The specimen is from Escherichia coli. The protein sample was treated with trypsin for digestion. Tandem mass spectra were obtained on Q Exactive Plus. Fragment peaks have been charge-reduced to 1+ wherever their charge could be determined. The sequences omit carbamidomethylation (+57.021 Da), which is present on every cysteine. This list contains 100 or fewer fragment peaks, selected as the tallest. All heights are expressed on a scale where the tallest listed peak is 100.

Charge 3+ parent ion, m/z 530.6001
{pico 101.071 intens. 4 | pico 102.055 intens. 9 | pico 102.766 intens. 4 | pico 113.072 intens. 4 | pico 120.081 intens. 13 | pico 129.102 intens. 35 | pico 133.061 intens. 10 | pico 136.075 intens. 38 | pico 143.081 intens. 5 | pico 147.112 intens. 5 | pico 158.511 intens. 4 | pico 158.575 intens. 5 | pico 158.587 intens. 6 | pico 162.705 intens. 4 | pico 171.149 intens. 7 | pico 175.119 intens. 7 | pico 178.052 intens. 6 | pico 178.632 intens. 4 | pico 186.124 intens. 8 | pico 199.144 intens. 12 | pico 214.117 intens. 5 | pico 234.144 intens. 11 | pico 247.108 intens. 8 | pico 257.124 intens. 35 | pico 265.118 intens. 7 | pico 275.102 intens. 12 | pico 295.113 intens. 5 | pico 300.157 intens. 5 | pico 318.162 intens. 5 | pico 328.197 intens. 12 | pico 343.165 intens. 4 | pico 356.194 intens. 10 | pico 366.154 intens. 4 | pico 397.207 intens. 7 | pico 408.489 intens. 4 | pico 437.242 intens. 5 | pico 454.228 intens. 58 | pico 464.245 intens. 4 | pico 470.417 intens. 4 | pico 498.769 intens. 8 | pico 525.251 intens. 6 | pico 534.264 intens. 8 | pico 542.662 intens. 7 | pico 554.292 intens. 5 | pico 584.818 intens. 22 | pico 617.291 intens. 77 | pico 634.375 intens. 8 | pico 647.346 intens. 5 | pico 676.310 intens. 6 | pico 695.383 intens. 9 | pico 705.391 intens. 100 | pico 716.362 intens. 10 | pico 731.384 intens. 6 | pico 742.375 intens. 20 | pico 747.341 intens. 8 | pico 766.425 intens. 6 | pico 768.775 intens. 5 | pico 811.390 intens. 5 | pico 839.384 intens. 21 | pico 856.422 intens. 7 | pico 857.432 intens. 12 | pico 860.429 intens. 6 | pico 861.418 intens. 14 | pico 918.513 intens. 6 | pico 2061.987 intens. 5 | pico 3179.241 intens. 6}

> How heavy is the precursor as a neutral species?
Evaluating 3 × (m/z − 1.00728) gives 1588.778 Da.

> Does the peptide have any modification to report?
No modification to report.

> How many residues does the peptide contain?
Its length is 13 residues.

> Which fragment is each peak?
147.112: y1, 234.144: y2, 397.207: y3, 454.228: y4, 617.291: y5, 716.362: y6, 584.818: y10++, 129.102: y1-H2O, 275.102: b2-H2O, 742.375: b6-H2O, 856.422: b7-H2O, 102.055: a1, 265.118: a2, 136.075: imm. Y

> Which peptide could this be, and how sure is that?
1. EYEKPLNVYGYSK (very strong)

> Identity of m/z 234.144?
Peak at m/z 234.144, assigned y2: the last 2 residues (SK), charge 1+.

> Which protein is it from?
ADP-L-glycero-D-manno-heptose-6-epimerase (hldD, P67911), residues 132 to 144.